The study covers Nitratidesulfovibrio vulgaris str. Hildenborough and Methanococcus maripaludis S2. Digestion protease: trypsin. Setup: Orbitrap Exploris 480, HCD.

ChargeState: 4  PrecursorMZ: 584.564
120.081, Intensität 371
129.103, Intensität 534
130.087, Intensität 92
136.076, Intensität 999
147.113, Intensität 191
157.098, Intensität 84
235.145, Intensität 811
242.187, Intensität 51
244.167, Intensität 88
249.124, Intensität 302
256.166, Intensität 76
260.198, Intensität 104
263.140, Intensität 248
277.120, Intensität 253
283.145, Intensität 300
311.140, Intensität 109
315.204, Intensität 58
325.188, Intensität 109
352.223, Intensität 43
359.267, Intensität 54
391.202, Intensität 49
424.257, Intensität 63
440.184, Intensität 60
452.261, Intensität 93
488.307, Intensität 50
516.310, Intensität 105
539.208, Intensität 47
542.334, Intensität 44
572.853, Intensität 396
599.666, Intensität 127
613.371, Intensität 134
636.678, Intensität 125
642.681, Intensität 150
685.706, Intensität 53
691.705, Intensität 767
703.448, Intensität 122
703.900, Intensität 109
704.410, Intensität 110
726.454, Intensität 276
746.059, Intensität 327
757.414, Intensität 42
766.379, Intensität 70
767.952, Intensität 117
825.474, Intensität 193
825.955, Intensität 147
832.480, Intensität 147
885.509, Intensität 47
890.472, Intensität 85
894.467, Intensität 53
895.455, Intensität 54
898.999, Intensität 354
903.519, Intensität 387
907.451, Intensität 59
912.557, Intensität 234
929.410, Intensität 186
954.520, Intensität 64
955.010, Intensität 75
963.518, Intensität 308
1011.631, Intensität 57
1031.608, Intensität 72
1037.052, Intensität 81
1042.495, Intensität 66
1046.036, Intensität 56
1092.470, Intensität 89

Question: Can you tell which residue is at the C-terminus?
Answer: That is lysine (K).

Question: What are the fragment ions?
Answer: 136.076: immonium Y, 235.145: a(2), 691.705: y(17)+++, 129.103: y(1)-H2O, 572.853: y(10)++, 903.519: y(8), 120.081: immonium F, 898.999: y(15)++, 746.059: y(18)+++, 963.518: y(16)++, 249.124: internal-FE-CO, 283.145: internal-YF-CO, 277.120: internal-FE, 263.140: b(2), 147.113: y(1), 642.681: y(16)+++, 832.480: y(7), 599.666: y(15)+++, 767.952: y(13)++, 703.900: y(12)++, 311.140: internal-YF, 516.310: y(9)++, 260.198: y(2), 452.261: y(8)++, 130.087: y(1)-NH3, 1037.052: y(17)++, 955.010: y(16)-NH3++, 1031.608: y(9), 954.520: y(16)-H2O++, 440.184: internal-YFE, 359.267: y(3), 242.187: y(2)-H2O, 488.307: y(4), 391.202: internal-FDK, 885.509: y(8)-H2O, 352.223: y(6)++

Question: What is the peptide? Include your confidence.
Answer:
#1 VYFEFDKFDLKAESKEVLK | 99%
Probable co-eluting peptide: GVVSVIANIAPK/2 at m/z 584.36, with 157.098: b(2), 244.167: y(2), 256.166: b(3), 315.204: y(3), 542.334: y(5), 613.371: y(6), 726.454: y(7), 912.557: y(9)